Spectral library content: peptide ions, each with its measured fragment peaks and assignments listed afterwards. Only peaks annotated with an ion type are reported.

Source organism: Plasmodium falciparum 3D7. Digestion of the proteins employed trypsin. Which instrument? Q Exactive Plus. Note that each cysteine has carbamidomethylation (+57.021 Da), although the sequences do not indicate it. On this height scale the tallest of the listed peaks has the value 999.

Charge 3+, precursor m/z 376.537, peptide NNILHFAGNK
110.072	570	Imm-H
120.081	403	Imm-F
129.103	615	y1-H2O
130.087	180	y1-NH3
147.113	216	y1
191.119	54	internal FA-CO
200.140	206	internal NI-CO
212.067	174	b2-NH3
219.113	58	internal FA
223.156	100	internal LH-CO
228.134	56	internal NI
229.094	116	b2
244.130	49	y2-NH3
251.151	398	internal LH
257.140	80	internal HF-CO
261.157	68	y2
268.646	55	y5++
285.135	135	internal HF
318.178	321	y3
337.175	999	y6++
342.181	46	b3
364.235	60	internal ILH
389.215	344	y4
393.717	730	y7++
398.220	75	internal LHF
536.284	640	y5
673.343	302	y6
786.426	87	y7
Est. probability: 0.99